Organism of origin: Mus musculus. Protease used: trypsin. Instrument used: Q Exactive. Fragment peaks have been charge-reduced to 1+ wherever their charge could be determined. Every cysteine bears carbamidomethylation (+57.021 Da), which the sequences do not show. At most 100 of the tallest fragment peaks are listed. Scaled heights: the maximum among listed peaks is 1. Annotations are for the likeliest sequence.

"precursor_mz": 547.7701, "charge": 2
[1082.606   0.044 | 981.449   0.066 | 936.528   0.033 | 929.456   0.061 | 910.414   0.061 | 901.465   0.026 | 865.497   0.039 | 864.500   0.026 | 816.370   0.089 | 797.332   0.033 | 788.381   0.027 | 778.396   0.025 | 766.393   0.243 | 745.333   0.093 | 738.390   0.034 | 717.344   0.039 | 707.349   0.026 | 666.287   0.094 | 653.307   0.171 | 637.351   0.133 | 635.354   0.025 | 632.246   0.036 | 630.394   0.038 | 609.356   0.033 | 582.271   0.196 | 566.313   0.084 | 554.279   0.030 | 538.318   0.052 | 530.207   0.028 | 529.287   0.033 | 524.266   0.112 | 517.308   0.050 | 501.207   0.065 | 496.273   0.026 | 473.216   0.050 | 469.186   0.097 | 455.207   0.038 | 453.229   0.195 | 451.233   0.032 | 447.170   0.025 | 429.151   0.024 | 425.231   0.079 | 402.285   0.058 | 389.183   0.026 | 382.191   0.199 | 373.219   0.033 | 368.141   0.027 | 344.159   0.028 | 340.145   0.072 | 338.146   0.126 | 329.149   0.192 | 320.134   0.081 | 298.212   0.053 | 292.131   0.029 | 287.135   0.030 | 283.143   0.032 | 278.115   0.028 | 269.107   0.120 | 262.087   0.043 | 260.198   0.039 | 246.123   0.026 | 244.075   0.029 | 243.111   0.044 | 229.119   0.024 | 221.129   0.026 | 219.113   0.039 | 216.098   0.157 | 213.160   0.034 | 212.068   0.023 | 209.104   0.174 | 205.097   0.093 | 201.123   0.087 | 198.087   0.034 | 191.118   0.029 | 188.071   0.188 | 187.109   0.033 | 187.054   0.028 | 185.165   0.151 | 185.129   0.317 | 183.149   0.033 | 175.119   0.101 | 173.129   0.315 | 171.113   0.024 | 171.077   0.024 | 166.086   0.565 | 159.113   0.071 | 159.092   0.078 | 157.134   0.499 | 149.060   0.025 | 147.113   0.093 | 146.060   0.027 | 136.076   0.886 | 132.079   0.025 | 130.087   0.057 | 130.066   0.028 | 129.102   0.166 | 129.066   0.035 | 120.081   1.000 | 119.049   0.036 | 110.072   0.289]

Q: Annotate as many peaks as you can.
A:
  166.09 y1 +F
  329.15 y2 +Y
  666.29 y5 +HAE
  797.33 y6 +M
  910.41 y7 +L
  981.45 y8 +A
  185.13 b2 +LA
  298.21 b3 +L
  566.31 b5 +MH
  637.35 b6 +A
  766.39 b7 +E
  929.46 b8 +Y
  157.13 a2
  538.32 a5
  609.36 a6
  901.47 a8
  209.10 HA internal
  269.11 MH internal
  320.13 HAE-H2O internal
  338.15 HAE internal
  340.15 MHA internal
  382.19 LMH internal
  453.23 ALMH internal
  469.19 MHAE internal
  501.21 HAEY internal
  110.07 immonium H
  120.08 immonium F
  136.08 immonium Y

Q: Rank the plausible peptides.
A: LALMHAEYF (almost certain)